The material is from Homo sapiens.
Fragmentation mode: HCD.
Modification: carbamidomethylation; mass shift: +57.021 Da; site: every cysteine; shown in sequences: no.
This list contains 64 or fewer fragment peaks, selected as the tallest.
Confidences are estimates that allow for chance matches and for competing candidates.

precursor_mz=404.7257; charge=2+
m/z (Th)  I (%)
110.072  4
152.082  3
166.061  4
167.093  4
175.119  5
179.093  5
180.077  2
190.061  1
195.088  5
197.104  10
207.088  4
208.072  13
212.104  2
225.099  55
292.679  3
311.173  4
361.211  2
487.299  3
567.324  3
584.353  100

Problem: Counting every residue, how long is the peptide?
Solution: Residues: 7.

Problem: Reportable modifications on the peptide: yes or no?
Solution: The answer is no.

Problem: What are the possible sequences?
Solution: SHPNVVR
Estimated probability: 0.98

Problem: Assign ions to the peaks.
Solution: 110.07: imm. H; 175.12: y1; 197.10: a2; 207.09: b2-H2O; 212.10: PN internal; 225.10: b2; 292.68: y5(2+); 311.17: PNV internal; 361.21: y6(2+); 487.30: y4; 567.32: y5-NH3; 584.35: y5

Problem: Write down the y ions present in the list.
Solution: y1, y4, y5 and y6.

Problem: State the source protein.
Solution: eIF-2-alpha kinase GCN2 (EIF2AK4, Q9P2K8), residues 354 to 360.

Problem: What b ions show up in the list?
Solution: b2.

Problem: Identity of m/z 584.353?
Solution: The peak at m/z 584.353 is the ion y5, which here means the last 5 residues (PNVVR), charge 1+.